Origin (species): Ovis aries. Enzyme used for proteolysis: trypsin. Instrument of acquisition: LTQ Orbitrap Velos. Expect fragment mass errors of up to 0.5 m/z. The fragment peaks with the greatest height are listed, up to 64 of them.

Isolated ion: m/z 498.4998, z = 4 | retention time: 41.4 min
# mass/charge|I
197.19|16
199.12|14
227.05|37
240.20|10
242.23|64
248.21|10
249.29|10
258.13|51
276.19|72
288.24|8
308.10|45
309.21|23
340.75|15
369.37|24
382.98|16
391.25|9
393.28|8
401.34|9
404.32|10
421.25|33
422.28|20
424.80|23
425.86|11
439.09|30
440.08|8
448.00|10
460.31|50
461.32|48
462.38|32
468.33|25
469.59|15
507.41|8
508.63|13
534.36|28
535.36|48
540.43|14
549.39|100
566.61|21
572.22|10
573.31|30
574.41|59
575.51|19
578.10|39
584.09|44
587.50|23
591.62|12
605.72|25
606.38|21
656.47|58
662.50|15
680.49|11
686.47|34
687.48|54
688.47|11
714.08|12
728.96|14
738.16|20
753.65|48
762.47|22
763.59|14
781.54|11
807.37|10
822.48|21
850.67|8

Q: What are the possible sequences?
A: LKPEPDTLC[+57.0215]AEFKADEK
Match probability: 0.99

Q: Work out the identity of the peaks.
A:
276.19 y2
391.25 y3
369.37 y6++
469.59 y8++
549.39 y9++
605.72 y10++
656.47 y11++
714.08 y12++
762.47 y13++
584.09 y15+++
242.23 b2
468.33 b4
680.49 b6
340.75 b6++
781.54 b7
448.00 b8++

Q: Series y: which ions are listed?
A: y2, y3, y6, y8, y9, y10, y11, y12, y13 and y15.

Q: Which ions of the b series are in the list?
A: b2, b4, b6, b7 and b8.